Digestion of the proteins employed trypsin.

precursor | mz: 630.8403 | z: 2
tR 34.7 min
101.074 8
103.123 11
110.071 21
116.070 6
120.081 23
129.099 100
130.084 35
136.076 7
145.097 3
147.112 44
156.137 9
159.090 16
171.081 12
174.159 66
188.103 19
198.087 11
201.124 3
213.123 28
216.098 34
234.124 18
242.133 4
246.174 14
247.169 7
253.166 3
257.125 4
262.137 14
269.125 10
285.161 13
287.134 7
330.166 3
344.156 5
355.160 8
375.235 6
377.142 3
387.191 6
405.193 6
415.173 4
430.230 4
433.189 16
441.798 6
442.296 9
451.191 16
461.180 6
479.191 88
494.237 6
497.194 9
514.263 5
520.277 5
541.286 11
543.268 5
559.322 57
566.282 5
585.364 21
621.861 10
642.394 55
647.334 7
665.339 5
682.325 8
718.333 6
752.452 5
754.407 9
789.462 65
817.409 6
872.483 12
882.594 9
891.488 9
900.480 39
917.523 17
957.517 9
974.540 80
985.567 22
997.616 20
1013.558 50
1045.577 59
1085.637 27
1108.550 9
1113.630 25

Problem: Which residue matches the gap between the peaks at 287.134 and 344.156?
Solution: Gap of 57.022 observed, consistent with residue mass 57.021 for glycine (G).

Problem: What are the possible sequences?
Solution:
1) NTAGQFGPLLSR - 0.99

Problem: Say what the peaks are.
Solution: y3+ = 375.235; y6+ = 642.394; y7+ = 789.462; y8+ = 917.523; y9+ = 974.540; y10+ = 1045.577; b2+ = 216.098; b3+ = 287.134; b4+ = 344.156; y9-NH3+ = 957.517; b2-H2O+ = 198.087; b3-H2O+ = 269.125; a2+ = 188.103; internal AGQ = 257.125; immonium F = 120.081